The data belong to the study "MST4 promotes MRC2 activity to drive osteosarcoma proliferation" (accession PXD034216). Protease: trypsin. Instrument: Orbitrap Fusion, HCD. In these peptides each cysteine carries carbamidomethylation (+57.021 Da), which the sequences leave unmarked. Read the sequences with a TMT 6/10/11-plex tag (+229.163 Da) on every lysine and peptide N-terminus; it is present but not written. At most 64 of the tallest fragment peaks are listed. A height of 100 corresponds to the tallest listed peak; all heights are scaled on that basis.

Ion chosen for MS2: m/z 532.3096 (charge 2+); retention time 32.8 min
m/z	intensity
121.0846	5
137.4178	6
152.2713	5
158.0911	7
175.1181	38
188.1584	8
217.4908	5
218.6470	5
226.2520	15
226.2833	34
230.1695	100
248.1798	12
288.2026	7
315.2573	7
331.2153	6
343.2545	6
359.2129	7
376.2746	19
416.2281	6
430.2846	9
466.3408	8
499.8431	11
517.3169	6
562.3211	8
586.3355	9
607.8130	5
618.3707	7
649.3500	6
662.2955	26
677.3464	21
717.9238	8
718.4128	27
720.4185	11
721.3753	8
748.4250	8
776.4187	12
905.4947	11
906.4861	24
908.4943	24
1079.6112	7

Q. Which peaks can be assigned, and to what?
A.
  175.1181 y1
  288.2026 y2
  721.3753 y6
  343.2545 b1
  430.2846 b2
  517.3169 b3
  677.3464 b4
  776.4187 b5
  158.0911 y1-NH3
  315.2573 a1
  649.3500 a4
  748.4250 a5
  230.1695 tag ion

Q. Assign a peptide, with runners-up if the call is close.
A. ISSCVLR, probability 0.98

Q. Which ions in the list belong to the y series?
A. y1, y2 and y6.